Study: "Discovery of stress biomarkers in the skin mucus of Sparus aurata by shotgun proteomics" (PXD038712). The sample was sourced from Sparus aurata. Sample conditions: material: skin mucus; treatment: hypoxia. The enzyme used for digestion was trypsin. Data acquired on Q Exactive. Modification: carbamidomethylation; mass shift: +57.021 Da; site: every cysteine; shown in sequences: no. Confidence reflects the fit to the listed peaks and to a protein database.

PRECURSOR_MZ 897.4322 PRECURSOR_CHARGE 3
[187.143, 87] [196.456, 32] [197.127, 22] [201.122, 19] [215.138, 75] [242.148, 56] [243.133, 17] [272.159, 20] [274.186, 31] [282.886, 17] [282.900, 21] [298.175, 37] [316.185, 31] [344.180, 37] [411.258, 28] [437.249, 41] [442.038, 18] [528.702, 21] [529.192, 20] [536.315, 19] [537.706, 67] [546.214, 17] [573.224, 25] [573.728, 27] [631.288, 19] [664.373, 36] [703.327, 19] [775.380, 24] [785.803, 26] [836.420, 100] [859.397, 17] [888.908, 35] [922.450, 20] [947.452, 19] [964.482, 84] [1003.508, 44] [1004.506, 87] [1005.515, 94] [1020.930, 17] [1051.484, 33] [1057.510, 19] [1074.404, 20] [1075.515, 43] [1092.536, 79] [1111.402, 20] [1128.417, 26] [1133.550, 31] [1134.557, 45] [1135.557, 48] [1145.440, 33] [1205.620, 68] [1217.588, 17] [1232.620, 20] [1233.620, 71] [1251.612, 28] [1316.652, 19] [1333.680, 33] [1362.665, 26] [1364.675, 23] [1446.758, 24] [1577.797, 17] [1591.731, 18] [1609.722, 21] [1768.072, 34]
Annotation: y2 +VR at 274.186 | y3 +Y at 437.249 | y4 +V at 536.315 | y5 +Q at 664.373 | y7 +GD at 836.420 | y8 +Q at 964.482 | y9 +Q at 1092.536 | y10 +L at 1205.620 | y11 +Q at 1333.680 | y12 +L at 1446.758 | b6 at 546.214 | b12 at 1074.404 | b13 +A at 1145.440 | y8-NH3 at 947.452 | y9-NH3 at 1075.515 | y11-NH3 at 1316.652 | b6-NH3 at 529.192 | b13-NH3 at 1128.417 | AAV internal at 242.148
Possible identities:
#1 TGSDNADNGGNAAVLQLQQGDQVYVR	99%
Chemical formula: C110H176N36O43
Theoretical neutral mass: 2689.2692 Da
Protein's organism: Sparus aurata
Residues the ladder does not order: T1-A6, D7-A12, G20-D21, V25-R26